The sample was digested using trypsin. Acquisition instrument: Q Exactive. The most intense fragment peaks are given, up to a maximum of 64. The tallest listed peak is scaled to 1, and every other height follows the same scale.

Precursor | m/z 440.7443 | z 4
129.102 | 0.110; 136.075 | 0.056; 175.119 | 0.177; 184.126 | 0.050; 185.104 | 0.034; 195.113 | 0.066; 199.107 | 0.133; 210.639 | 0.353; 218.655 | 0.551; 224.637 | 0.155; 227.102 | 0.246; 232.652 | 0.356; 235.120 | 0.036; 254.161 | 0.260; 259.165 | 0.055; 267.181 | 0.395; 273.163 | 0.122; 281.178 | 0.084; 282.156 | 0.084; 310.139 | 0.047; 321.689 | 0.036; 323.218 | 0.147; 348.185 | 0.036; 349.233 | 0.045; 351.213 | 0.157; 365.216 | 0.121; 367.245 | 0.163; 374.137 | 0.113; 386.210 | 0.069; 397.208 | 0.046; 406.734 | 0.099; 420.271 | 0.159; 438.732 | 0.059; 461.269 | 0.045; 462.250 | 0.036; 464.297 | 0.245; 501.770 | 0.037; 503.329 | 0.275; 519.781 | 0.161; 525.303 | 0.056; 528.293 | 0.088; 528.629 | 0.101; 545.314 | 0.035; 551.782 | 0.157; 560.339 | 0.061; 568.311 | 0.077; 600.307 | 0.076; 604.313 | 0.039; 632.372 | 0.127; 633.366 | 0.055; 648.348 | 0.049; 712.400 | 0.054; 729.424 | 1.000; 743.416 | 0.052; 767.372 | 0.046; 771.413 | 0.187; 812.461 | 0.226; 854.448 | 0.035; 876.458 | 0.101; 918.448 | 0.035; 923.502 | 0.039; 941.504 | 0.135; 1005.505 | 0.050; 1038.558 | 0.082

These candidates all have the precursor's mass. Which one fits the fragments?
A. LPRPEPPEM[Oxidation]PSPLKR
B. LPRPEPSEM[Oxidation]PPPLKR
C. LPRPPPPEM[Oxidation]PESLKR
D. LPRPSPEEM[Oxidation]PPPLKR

Chosen: C (LPRPPPPEM[Oxidation]PESLKR).

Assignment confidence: 99%
Identified fragments: 175.119 [y1], 184.126 [b3++], 232.652 [b4++], 281.178 [b5++], 349.233 [b3-H2O], 351.213 [int(PRP)], 365.216 [y6++], 367.245 [b3], 374.137 [int(PEM[Oxidation])], 406.734 [y7-CH4SO++], 438.732 [y7++], 464.297 [b4], 503.329 [y4], 519.781 [y9-CH4SO++], 551.782 [y9++], 568.311 [y10-CH4SO++], 600.307 [y10++], 632.372 [y5], 712.400 [y6-NH3], 729.424 [y6], 812.461 [y7-CH4SO], 876.458 [y7], 941.504 [y8-CH4SO], 1005.505 [y8], 1038.558 [y9-CH4SO]